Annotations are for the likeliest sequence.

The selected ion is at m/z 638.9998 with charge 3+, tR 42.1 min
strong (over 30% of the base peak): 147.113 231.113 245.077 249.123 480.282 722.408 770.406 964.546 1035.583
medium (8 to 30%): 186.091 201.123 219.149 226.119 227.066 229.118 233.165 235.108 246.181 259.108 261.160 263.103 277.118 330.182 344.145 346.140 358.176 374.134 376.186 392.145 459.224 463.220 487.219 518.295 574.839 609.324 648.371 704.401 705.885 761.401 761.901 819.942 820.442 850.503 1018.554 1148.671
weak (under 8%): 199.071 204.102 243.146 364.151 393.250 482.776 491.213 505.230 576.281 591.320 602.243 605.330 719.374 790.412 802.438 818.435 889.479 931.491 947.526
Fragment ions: 249.123 is a2 | 1035.583 is y9 | 147.113 is y1 | 722.408 is y6 | 964.546 is y8 | 770.406 is y13++ | 480.282 is y4 | 245.077 is ED internal | 344.145 is VED internal | 392.145 is EDF internal | 235.108 is SF internal | 277.118 is b2 | 609.324 is y5 | 246.181 is y2 | 263.103 is DF internal | 648.371 is y11++ | 705.885 is y12++ | 229.118 is VE internal | 201.123 is VE-CO internal | 259.108 is b2-H2O | 761.901 is y13-H2O++ isotope | 358.176 is b3-H2O | 850.503 is y7 | 761.401 is y13-H2O++ | 1148.671 is y10 | 574.839 is y10++ | 376.186 is b3 | 518.295 is y9++ | 820.442 is y14++ isotope | 233.165 is FL-CO internal | 819.942 is y14++ | 374.134 is EDF-H2O internal | 487.219 is b4-H2O | 1018.554 is y9-NH3 | 704.401 is y6-H2O | 261.160 is FL internal | 346.140 is ESF-H2O internal | 227.066 is ED-H2O internal | 463.220 is ESFV internal | 393.250 is y3 | 482.776 is y8++ | 243.146 is NK internal | 505.230 is b4 | 947.526 is y8-NH3 | 491.213 is FVED internal | 591.320 is y5-H2O | 602.243 is b5-H2O | 364.151 is ESF internal
Hits:
1. EFVEDFLANKLESFVK - 0.99
PTMs: none
Chemical formula: C90H135N19O27
Calculated monoisotopic mass: 1913.9775 Da
Precursor error: +0.0 ppm
Cleavages seen: 14 of 15
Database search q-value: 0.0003
Protein: Protein disulfide-isomerase (M513_04105, A0A085NG06)
Location: 335-350
Organism: Trichuris suis
Precursor neutral mass: 1913.978 Da

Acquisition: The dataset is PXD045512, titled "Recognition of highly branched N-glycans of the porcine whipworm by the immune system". Sample: Trichuris suis. Digestion was done with trypsin. Acquisition was done on Q Exactive.